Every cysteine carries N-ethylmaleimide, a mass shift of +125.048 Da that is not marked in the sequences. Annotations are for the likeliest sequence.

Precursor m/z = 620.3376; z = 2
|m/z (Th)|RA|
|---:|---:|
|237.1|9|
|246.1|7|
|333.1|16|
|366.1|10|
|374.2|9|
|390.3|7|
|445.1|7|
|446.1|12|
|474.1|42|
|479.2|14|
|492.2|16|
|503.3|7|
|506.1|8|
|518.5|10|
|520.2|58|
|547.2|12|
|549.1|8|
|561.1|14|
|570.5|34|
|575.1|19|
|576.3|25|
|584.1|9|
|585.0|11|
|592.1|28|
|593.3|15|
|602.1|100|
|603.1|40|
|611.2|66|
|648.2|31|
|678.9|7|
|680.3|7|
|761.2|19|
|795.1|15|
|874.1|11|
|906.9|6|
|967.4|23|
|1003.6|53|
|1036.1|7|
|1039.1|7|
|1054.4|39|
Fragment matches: y_4 (474.1) | y_5 (561.1) | y_6 (648.2) | y_7 (761.2) | y_9 (1003.6) | y_10^2 (570.5) | b_2 (237.1) | b_3 (366.1) | b_4 (479.2) | b_5 (592.1) | precursor-H2O^2 (611.2)
Match: VHEILSSELGR - high, 99%
PTMs: none; Monoisotopic mass: 1238.6619 Da; Explained intensity: 38%; Backbone bonds with an ion: 7 of 10; Neutral mass: 1238.661 Da

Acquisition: The protein sample was treated with trypsin for digestion. The instrument was Orbitrap Fusion Lumos, and the fragmentation method was CID. Expect fragment mass errors of up to 0.5 m/z.